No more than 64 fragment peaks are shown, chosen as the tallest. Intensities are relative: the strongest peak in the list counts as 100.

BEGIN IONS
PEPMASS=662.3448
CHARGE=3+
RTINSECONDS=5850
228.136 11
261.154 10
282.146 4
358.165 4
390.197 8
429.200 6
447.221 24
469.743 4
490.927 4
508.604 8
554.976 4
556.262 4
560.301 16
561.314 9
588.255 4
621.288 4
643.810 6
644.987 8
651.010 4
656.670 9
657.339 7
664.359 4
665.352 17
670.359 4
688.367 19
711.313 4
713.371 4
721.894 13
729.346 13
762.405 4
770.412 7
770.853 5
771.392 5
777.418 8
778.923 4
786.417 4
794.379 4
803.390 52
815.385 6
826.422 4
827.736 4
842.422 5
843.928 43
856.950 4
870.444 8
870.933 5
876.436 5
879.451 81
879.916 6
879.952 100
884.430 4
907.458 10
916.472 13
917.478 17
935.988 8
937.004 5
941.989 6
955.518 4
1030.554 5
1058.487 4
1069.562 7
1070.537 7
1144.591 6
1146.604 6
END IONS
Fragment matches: b2 at 228.136, y3 at 261.154, b3-NH3 at 282.146, y4 at 390.197, int(LADE) at 429.200, y5 at 447.221, y6 at 560.301, parent-NH3+++ at 656.670, y12++ at 665.352, y7-H2O at 670.359, y7 at 688.367, b12++ at 713.371, y13++ at 721.894, y14-H2O++ at 777.418, y14++ at 786.417, y8 at 803.390, y15++ at 843.928, y16-H2O++ at 870.444, y16-NH3++ at 870.933, y16++ at 879.451, y16++ 13C at 879.952, y9 at 916.472, y17++ at 935.988, b9 at 1069.562, y11 at 1144.591
Assignment: NLADEIK[+57.0215]DLIDQLGEGGK
Confidence: 75%
Neutral mass: 1984.013 Da

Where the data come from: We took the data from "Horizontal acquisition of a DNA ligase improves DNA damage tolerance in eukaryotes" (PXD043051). Source organism: Adineta vaga. The peptides result from digestion with trypsin. The experiment used timsTOF Pro as its mass spectrometer.